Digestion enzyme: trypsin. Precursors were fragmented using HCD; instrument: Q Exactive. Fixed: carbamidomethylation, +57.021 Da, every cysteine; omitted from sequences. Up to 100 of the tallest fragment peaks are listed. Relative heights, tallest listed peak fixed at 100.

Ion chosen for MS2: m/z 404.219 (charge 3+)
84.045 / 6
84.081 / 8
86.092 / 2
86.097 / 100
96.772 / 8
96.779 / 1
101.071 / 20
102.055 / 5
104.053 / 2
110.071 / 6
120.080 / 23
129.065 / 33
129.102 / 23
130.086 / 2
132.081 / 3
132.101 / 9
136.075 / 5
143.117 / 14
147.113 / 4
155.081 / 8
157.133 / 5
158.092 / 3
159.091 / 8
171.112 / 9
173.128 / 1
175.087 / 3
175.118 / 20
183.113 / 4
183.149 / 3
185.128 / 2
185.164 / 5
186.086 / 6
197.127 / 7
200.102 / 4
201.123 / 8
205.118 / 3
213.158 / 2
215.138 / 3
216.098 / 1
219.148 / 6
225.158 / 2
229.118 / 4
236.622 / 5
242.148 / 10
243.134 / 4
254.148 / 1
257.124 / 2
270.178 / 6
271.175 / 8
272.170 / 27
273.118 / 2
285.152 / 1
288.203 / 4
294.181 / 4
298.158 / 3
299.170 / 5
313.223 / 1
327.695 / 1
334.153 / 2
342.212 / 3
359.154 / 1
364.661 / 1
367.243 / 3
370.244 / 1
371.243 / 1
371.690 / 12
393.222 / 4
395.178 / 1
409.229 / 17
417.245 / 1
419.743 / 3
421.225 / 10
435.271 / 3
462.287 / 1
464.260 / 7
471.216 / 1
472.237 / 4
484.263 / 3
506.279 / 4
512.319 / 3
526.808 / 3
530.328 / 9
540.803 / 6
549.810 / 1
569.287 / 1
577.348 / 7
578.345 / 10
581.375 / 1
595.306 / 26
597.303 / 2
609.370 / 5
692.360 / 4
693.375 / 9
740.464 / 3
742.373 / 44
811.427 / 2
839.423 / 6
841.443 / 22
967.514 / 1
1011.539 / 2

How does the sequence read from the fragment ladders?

The precursor sits at m/z 404.219 with charge 3+, so the neutral mass is 1209.635 Da.

y series, C-terminal end first, starting from the mass of water plus a proton (19.018):
y1 175.118: +156.100 = R
y2 272.170: +97.052 = P
y3 409.229: +137.059 = H
y4 595.306: +186.077 = W
y5 742.373: +147.067 = F
y6 841.443: +99.070 = V
y8 1011.539: +170.096 = a gap (could be A + V, or G + L/I, in either order)
MH+ exceeds the last y ion by 199.10, corresponding to a gap (could be A + Q, in either order)

b series, read from the N-terminus, beginning at a proton (1.007):
b(n) 129.065: +128.058 = a gap (could be Q, or A + G, in either order)
b(n) 200.102: +71.037 = A
b(n) 257.124: +57.022 = G

Joining the ladders at b 257.124 and y 841.443: 113.08 = L/I

That gives [128.058]AGLVFWHPR; these steps do not settle the rest. Any L could be I.

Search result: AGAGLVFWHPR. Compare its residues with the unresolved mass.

Gap 128.058 -> AG (128.059)
The peptide's calculated mass is 1209.641 Da.

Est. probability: 0.99
Labelled peaks: {"imm(L/I)": 86.10, "a2": 101.07, "imm(H)": 110.07, "imm(F)": 120.08, "b2": 129.07, "internal GL-CO": 143.12, "y1-NH3": 158.09, "imm(W)": 159.09, "internal GL": 171.11, "y1": 175.12, "internal LV-CO": 185.16, "internal GAG": 186.09, "b3": 200.10, "y3^2": 205.12, "internal LV": 213.16, "internal AGL": 242.15, "b4": 257.12, "internal GLV": 270.18, "y2": 272.17, "y4^2": 298.16, "internal GAGL": 299.17, "internal FW": 334.15, "y5^2": 371.69, "y3": 409.23, "internal GLVF": 417.25, "y6^2": 421.23, "y8^2": 506.28, "y4": 595.31, "y5": 742.37, "y6": 841.44, "y8": 1011.54}